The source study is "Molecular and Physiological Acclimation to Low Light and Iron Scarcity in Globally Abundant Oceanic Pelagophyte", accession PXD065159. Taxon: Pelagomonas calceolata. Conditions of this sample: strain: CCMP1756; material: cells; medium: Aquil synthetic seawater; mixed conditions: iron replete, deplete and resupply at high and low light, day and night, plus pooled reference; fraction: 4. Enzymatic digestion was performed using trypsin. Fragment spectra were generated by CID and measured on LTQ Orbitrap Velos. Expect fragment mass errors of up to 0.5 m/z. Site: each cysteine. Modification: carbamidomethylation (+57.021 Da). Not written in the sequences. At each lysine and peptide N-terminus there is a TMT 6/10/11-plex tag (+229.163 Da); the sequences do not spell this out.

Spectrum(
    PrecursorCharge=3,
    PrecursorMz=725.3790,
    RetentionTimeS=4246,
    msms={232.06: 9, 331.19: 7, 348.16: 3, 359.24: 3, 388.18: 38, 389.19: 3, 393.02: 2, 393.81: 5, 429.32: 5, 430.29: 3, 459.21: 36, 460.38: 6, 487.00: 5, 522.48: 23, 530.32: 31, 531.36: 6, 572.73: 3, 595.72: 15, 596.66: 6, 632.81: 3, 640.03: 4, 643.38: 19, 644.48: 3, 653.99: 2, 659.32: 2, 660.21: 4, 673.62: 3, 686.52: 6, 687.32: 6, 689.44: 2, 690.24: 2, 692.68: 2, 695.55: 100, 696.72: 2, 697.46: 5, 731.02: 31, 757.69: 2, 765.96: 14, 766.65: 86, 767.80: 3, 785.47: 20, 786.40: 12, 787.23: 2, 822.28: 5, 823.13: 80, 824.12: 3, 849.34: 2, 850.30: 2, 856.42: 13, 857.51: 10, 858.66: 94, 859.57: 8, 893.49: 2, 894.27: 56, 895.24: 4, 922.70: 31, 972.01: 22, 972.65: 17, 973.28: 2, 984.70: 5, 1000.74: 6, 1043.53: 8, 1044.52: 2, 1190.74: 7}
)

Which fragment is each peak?
m/z 232.06: y2 +GR
m/z 388.18: y4 +GV
m/z 459.21: y5 +A
m/z 530.32: y6 +A
m/z 643.38: y7 +L
m/z 785.47: y9 +AA
m/z 856.42: y10 +A
m/z 984.70: y11 +Q
m/z 359.24: b1 +E
m/z 687.32: b4 +APC
m/z 1043.53: b8
m/z 522.48: b8^2
m/z 595.72: b9^2 +F
m/z 695.55: b11^2 +QA
m/z 731.02: b12^2 +A
m/z 766.65: b13^2 +A
m/z 823.13: b14^2 +L
m/z 858.66: b15^2 +A
m/z 894.27: b16^2 +A
m/z 922.70: b17^2 +G
m/z 972.01: b18^2 +V
m/z 697.46: y8-NH3
m/z 389.19: y4 isotope
m/z 460.38: y5 isotope
m/z 531.36: y6 isotope
m/z 644.48: y7 isotope
m/z 1044.52: b8 isotope

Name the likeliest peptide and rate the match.
EAPCVADAFQAAALAAGVGR (confident)

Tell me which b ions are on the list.
b1, b4, b8, b9, b11, b12, b13, b14, b15, b16, b17 and b18.